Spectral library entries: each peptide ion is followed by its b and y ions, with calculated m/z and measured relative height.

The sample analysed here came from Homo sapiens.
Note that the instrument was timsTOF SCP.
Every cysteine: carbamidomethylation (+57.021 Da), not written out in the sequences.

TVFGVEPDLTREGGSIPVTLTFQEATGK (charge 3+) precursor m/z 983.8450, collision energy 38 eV
- 405.213 54 (b4)
- 505.262 48 (y5)
- 633.320 39 (y6)
- 646.348 100 (y12^2)
- 746.406 6 (y14^2)
- 780.389 65 (y7)
- 1159.105 43 (y22^2)
- 1159.107 9 (b22^2)
- 1194.636 9 (y11)
- 1223.627 13 (y23^2)

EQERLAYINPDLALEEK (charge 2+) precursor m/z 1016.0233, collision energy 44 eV
- 405.198 71 (y3)
- 543.252 65 (b4)
- 589.319 89 (y5)
- 702.403 100 (y6)
- 914.483 70 (y8)
- 1003.521 21 (b8)
- 1214.616 32 (b10)

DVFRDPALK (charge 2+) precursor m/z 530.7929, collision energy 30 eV
- 260.197 11 (y2)
- 331.234 10 (y3)
- 362.171 10 (b3)
- 428.287 63 (y4)
- 518.272 15 (b4)
- 543.314 10 (y5)
- 633.299 100 (b5)
- 699.415 3 (y6)
- 730.352 10 (b6)
- 801.389 16 (b7)
- 846.483 7 (y7)
- 914.473 19 (b8)

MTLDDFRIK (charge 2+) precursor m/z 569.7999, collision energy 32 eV
- 346.180 70 (b3)
- 461.206 36 (b4)
- 563.366 100 (y4)
- 678.393 81 (y5)
- 793.420 81 (y6)
- 906.504 89 (y7)
- 992.487 70 (b8)
- 1007.552 41 (y8)

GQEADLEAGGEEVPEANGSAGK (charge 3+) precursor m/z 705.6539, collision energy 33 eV
- 275.171 15 (y3)
- 315.130 44 (b3)
- 362.203 67 (y4)
- 386.167 31 (b4)
- 415.704 90 (y9^2)
- 419.225 49 (y5)
- 465.238 73 (y10^2)
- 501.194 42 (b5)
- 529.759 23 (y11^2)
- 533.268 26 (y6)
- 604.305 46 (y7)
- 614.278 32 (b6)
- 686.821 39 (y15^2)
- 733.348 35 (y8)
- 743.321 42 (b7)
- 807.884 35 (y17^2)
- 814.358 30 (b8)
- 830.400 100 (y9)
- 928.401 31 (b10)
- 929.469 36 (y10)
- 1057.443 40 (b11)
- 1058.511 23 (y11)
- 1186.486 35 (b12)
- 1285.554 18 (b13)

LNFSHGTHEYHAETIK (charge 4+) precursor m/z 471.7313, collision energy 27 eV
- 228.134 70 (b2)
- 349.695 45 (y6^2)
- 361.245 80 (y3)
- 431.227 57 (y7^2)
- 490.287 100 (y4)
- 561.324 43 (y5)
- 614.801 65 (y10^2)
- 643.312 81 (y11^2)
- 698.383 26 (y6)
- 711.842 68 (y12^2)
- 755.358 77 (y13^2)
- 861.446 14 (y7)
- 990.489 26 (y8)
- 1127.548 31 (y9)

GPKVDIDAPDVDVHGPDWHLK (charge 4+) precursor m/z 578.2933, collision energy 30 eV
- 260.197 43 (y2)
- 283.176 54 (b3)
- 382.245 46 (b4)
- 426.722 71 (y7^2)
- 497.272 26 (b5)
- 583.335 62 (y4)
- 610.356 37 (b6)
- 725.383 31 (b7)
- 757.873 100 (y13^2)
- 758.376 60 (b15^2)
- 793.392 43 (y14^2)
- 852.436 74 (y7)